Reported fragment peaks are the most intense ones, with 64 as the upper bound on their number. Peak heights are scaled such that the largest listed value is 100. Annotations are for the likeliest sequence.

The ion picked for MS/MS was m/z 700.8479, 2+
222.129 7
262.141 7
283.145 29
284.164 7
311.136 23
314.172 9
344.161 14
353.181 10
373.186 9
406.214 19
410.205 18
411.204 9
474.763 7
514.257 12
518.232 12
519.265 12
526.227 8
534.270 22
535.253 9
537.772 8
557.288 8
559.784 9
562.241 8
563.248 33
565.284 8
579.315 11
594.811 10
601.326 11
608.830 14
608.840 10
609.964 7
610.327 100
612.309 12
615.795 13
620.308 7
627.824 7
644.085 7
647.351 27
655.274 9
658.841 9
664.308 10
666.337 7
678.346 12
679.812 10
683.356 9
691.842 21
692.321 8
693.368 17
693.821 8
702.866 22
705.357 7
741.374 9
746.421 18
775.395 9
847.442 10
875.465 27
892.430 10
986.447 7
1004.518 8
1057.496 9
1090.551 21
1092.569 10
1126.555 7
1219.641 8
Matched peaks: 283.145 a2, 647.351 y5, 875.465 y7, 311.136 b2, 534.270 y4, 1090.551 y9, 691.842 precursor-H2O^2+, 406.214 y3, 746.421 y6, 655.274 b5, 526.227 b4, 692.321 precursor-NH3^2+
Plausible peptides: {"FYSQEVLQQMK": 0.99}
Mods: none; Precursor error: +0.5 ppm; Share of listed intensity explained: 27%; Bonds covered: 6 of 10; Protein match: Aspartate--tRNA ligase (aspS, A0A5C6L854); Order not shown by the fragments: F1-Y2, S3-Q4, Q9-K11

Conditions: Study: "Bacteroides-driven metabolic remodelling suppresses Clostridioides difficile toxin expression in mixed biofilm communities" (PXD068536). In terms of species, the sample is from Phocaeicola dorei CL02T00C15. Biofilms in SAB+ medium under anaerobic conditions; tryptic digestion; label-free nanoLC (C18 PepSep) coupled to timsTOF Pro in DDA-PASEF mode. Sample conditions: strain: CL02T00C15; medium: SAB+ broth. Proteins were digested with trypsin. Data were collected on timsTOF Pro.